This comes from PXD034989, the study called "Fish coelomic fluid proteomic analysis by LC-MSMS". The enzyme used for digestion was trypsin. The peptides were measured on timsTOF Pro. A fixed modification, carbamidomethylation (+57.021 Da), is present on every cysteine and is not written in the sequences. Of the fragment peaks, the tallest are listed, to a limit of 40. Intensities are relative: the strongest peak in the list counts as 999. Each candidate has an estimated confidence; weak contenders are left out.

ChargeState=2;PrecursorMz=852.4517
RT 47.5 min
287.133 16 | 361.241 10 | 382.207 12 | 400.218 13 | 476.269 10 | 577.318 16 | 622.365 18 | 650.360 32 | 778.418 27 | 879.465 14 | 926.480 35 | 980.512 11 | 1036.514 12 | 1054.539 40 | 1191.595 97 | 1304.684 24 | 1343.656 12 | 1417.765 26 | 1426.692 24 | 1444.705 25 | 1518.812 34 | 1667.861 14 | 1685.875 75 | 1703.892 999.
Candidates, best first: {"GQTLLHQTTFTDTIK": "near certain, 99%"}
PTMs: none; Chemical formula: C75H122N20O25; Mass error: -0.1 ppm; Matched intensity: 94%; Cleavages seen: 12 of 14; Neutral mass: 1702.889 Da; Order not shown by the fragments: G1-Q2, I14-K15
Fragment matches: 287.133 b3; 361.241 y3; 382.207 b4-H2O; 400.218 b4; 476.269 y4; 577.318 y5; 622.365 a6; 650.360 b6; 778.418 b7; 879.465 b8; 926.480 y8; 980.512 b9; 1054.539 y9; 1191.595 y10; 1304.684 y11; 1343.656 b12; 1417.765 y12; 1426.692 b13-H2O; 1444.705 b13; 1518.812 y13; 1703.892 prec